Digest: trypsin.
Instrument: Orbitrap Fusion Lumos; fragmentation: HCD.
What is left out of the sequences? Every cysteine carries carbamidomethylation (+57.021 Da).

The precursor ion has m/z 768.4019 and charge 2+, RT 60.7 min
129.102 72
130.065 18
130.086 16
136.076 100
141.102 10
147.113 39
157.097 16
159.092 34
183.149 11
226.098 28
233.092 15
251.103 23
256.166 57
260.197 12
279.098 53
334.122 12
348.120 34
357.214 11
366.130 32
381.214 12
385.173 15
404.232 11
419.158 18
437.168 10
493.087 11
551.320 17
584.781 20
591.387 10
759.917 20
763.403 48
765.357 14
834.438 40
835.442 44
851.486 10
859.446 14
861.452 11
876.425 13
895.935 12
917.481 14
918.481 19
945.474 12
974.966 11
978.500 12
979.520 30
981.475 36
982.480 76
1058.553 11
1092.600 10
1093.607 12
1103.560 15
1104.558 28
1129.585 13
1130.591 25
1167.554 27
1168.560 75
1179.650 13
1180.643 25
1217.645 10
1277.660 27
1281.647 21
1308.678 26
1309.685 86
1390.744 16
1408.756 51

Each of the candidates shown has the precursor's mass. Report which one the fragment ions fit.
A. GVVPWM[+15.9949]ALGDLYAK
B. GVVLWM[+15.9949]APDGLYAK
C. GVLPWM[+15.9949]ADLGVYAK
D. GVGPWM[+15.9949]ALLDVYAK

It is B, GVVLWM[+15.9949]APDGLYAK. Tally of matched b and y ions: 4 for A, 9 for B, 3 for C and 3 for D.

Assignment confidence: 99%
Fragment annotation: a2 at 129.102, y1-NH3 at 130.086, Imm-Y at 136.076, y1 at 147.113, b2 at 157.097, Imm-W at 159.092, b3 at 256.166, y3 at 381.214, y5 at 551.320, y7 at 763.403, y8 at 834.438, b10-CH4SO at 978.500, y9 at 981.475, y10-CH4SO at 1103.560, y10 at 1167.554